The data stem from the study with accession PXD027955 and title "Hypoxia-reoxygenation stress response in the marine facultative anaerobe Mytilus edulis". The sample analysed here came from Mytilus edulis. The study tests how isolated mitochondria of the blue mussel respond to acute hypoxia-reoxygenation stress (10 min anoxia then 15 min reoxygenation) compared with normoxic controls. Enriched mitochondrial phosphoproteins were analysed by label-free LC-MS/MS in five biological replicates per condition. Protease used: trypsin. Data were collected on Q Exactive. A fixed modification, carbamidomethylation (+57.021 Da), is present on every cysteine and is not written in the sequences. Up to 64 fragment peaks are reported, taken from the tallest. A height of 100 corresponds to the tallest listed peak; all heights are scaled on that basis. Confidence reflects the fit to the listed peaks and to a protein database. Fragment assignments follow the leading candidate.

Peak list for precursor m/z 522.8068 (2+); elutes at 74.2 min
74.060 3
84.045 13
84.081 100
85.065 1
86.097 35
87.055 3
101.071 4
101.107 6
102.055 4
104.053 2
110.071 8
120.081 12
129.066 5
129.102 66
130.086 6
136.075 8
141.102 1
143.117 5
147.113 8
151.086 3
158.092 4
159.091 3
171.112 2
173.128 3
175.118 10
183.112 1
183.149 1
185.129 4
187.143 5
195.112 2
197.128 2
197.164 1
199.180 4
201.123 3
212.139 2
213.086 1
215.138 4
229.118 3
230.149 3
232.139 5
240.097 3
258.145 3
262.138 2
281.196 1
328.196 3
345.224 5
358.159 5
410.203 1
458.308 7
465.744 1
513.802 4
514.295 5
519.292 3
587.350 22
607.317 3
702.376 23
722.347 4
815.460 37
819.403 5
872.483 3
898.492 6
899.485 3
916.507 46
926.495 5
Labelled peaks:
ion	m/z
y1 +R	175.118
y2 +G	232.139
y3 +L	345.224
y4 +L	458.308
y5 +E	587.350
y6 +D	702.376
y7 +L	815.460
y8 +T	916.507
b2 +KT	230.149
y1-NH3	158.092
y3-NH3	328.196
y8-H2O	898.492
y8-NH3	899.485
b2-H2O	212.139
a1	101.107
precursor-H2O^2+	513.802
precursor-NH3^2+	514.295
internal-LG-CO	143.117
internal-LG	171.112
internal-TL-CO	187.143
internal-TL-H2O	197.128
internal-LD-CO	201.123
internal-TL	215.138
internal-LD	229.118
internal-LDE	358.159
imm T	74.060
imm E-H2O	84.045
imm K-NH3	84.081
imm L/I	86.097
imm E	102.055
Proposed peptide: KTLDELLGR
How sure: 99%
Close rivals: none
Mods: none | Molecular formula: C45H81N13O15 | Calculated mass: 1043.5975 Da | Intensity explained: 67% | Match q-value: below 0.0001 | Precursor neutral mass: 1043.599 Da | Residues the ladder does not order: none